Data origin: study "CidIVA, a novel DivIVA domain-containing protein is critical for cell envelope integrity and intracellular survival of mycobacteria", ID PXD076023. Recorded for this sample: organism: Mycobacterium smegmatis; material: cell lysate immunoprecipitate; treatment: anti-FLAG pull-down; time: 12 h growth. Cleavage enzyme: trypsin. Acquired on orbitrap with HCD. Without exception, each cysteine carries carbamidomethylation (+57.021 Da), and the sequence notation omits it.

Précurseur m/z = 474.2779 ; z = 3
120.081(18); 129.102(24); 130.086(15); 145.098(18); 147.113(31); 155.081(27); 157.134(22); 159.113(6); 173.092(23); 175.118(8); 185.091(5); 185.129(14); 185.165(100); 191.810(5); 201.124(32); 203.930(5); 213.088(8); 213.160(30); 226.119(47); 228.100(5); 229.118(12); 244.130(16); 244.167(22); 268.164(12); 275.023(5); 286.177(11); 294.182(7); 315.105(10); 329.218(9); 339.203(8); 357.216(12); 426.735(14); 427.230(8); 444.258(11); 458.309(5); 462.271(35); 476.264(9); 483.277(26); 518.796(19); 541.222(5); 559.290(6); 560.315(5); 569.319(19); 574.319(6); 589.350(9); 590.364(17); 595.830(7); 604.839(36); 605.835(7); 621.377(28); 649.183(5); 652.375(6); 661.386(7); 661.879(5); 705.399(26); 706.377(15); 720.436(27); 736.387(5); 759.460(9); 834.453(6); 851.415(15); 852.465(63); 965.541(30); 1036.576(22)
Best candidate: VLATALFDKPAFK
Reliability: 0.99
Alternatives: none
Molecular formula: C69H109N15O17
Precursor mass error: -0.5 ppm
Bonds covered: 11 of 12
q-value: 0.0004
Observed mass: 1419.812 Da
Cleavage: one end was not made by the enzyme
Order taken from the database: P10-A11
Peaks accounted for:
120.081(18) immonium F; 129.102(24) y1-H2O; 130.086(15) y1-NH3; 145.098(18) internal AT-CO; 147.113(31) y1; 155.081(27) internal AT-H2O; 157.134(22) internal LA-CO; 159.113(6) ?; 173.092(23) internal AT; 175.118(8) ?; 185.091(5) ?; 185.129(14) internal LA; 185.165(100) a2; 191.810(5) ?; 201.124(32) ?; 203.930(5) ?; 213.088(8) ?; 213.160(30) b2; 226.119(47) ?; 228.100(5) ?; 229.118(12) ?; 244.130(16) internal DK; 244.167(22) ?; 268.164(12) internal LAT-H2O; 275.023(5) ?; 286.177(11) internal LAT; 294.182(7) y2; 315.105(10) ?; 329.218(9) ?; 339.203(8) ?; 357.216(12) internal LATA; 426.735(14) y7²⁺; 427.230(8) ?; 444.258(11) y4-H2O; 458.309(5) ?; 462.271(35) y4; 476.264(9) ?; 483.277(26) y8²⁺; 518.796(19) y9²⁺; 541.222(5) ?; 559.290(6) ?; 560.315(5) y10-H2O²⁺; 569.319(19) y10²⁺; 574.319(6) ?; 589.350(9) ?; 590.364(17) y5; 595.830(7) y11-H2O²⁺; 604.839(36) y11²⁺; 605.835(7) ?; 621.377(28) ?; 649.183(5) ?; 652.375(6) y12-H2O²⁺; 661.386(7) y12²⁺; 661.879(5) ?; 705.399(26) y6; 706.377(15) ?; 720.436(27) ?; 736.387(5) ?; 759.460(9) ?; 834.453(6) y7-H2O; 851.415(15) ?; 852.465(63) y7; 965.541(30) y8; 1036.576(22) y9